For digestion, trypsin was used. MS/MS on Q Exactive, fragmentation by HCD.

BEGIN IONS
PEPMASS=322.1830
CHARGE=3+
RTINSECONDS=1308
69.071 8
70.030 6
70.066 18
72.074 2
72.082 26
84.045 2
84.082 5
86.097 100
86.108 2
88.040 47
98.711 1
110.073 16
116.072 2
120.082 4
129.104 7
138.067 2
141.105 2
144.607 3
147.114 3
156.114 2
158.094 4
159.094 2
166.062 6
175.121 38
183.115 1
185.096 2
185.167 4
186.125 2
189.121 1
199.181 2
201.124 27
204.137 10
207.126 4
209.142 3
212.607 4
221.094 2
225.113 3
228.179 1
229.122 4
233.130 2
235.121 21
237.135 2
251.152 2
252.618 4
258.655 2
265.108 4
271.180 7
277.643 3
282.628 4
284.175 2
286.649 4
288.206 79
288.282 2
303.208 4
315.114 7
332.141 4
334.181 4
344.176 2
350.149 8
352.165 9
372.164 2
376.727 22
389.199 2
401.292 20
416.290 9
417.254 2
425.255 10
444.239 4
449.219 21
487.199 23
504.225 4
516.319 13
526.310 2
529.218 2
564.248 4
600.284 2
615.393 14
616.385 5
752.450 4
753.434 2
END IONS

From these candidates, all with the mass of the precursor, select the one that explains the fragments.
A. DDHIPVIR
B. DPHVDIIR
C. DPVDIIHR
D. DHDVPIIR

DPHVDIIR, candidate B.

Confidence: 99%
Peak annotations: imm. P 70.066, imm. V 72.082, imm. L/I 86.097, a1+ 88.040, imm. H 110.073, y2++ 144.607, y1-NH3+ 158.094, y1+ 175.121, a2+ 185.096, int. DI-CO 201.124, int. PH-CO 207.126, int. HV-CO 209.142, b4++ 225.113, int. DI 229.122, int. PH 235.121, int. HV 237.135, y2-NH3+ 271.180, b5++ 282.628, y2+ 288.206, b3-H2O+ 332.141, b3+ 350.149, int. HVD 352.165, y6++ 376.727, y3+ 401.292, y7++ 425.255, b4+ 449.219, y4+ 516.319, b5+ 564.248, y5+ 615.393, y6+ 752.450